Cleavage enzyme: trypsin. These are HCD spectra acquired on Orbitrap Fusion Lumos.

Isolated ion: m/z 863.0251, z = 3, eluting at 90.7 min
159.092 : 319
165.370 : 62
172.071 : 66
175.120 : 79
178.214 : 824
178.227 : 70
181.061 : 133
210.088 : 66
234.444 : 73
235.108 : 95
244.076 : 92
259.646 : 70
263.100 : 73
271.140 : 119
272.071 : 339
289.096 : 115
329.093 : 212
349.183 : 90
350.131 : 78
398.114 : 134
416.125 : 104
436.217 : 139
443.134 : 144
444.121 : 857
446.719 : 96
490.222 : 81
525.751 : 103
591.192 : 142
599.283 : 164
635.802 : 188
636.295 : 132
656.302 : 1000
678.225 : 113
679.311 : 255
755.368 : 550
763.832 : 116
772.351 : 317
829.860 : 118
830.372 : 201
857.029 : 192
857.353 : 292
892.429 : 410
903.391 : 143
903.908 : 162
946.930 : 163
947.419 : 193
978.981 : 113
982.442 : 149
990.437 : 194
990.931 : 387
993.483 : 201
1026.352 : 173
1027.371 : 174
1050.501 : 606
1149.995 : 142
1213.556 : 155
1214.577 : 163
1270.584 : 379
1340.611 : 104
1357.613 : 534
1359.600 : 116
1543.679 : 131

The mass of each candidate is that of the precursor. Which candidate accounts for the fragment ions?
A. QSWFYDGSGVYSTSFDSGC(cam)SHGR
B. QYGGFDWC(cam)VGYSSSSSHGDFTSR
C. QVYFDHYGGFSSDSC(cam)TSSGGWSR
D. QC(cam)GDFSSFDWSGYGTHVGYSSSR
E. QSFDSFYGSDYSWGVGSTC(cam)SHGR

Which one? D, QC(cam)GDFSSFDWSGYGTHVGYSSSR.

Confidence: high
Annotated peaks:
ion	m/z
y6	656.30
b4-NH3	444.12
y10	1050.50
y7	755.37
y13	1357.61
y8	892.43
y18 2+ iso1	990.93
y12	1270.58
b2-NH3	272.07
W immonium	159.09
y14 2+	772.35
precursor-NH3 3+	857.35
y13 2+	679.31
b3-NH3	329.09
y9	993.48
y18 2+	990.44
precursor-H2O 3+	857.03
y12 2+	635.80
b9-H2O	1026.35
y5	599.28
y17 2+	946.93
y11	1213.56
b4-H2O	443.13
y16 2+	903.39
b5-NH3	591.19
y21 2+	1150.00
y4	436.22
y14	1543.68
y15 2+	829.86
y14-NH3 2+	763.83
b2	289.10
b6-NH3	678.23
y13-NH3	1340.61
y10 2+	525.75
y8 2+	446.72
internal FS	235.11
y3	349.18
y1	175.12